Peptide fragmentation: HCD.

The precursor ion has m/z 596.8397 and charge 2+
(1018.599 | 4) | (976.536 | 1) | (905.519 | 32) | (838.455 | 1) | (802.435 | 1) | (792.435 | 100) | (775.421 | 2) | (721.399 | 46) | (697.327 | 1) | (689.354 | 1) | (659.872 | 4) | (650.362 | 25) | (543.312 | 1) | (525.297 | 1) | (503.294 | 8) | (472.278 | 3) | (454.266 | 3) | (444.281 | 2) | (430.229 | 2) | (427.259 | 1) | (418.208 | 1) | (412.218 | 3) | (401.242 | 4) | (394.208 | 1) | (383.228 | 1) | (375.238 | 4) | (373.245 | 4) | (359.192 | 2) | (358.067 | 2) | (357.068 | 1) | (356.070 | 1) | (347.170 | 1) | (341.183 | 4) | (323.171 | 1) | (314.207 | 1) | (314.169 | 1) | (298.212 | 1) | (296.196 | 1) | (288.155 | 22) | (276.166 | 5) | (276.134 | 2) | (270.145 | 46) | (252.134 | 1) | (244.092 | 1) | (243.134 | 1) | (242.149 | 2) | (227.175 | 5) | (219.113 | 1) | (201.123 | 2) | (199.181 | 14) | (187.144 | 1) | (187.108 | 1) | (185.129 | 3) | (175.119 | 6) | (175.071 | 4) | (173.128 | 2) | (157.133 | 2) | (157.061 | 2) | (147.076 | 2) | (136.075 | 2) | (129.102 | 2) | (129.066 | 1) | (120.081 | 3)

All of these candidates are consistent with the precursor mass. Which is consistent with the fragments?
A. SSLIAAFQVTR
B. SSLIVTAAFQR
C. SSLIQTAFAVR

Best fit: A

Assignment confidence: 0.99
Identified fragments: 175.12 = y1 | 276.17 = y2 | 375.24 = y3 | 503.29 = y4 | 650.36 = y5 | 721.40 = y6 | 792.44 = y7 | 905.52 = y8 | 1018.60 = y9 | 175.07 = b2 | 288.16 = b3 | 401.24 = b4 | 472.28 = b5 | 543.31 = b6 | 157.06 = b2-H2O | 270.15 = b3-H2O | 383.23 = b4-H2O | 454.27 = b5-H2O | 147.08 = a2 | 373.25 = a4 | 444.28 = a5 | 157.13 = internal IA-CO | 173.13 = internal SL-CO | 185.13 = internal IA | 199.18 = internal LI-CO | 201.12 = internal SL | 219.11 = internal AF | 227.18 = internal LI | 276.13 = internal FQ | 296.20 = internal SLI-H2O | 298.21 = internal LIA | 314.21 = internal SLI | 347.17 = internal AFQ | 418.21 = internal AAFQ | 120.08 = F immonium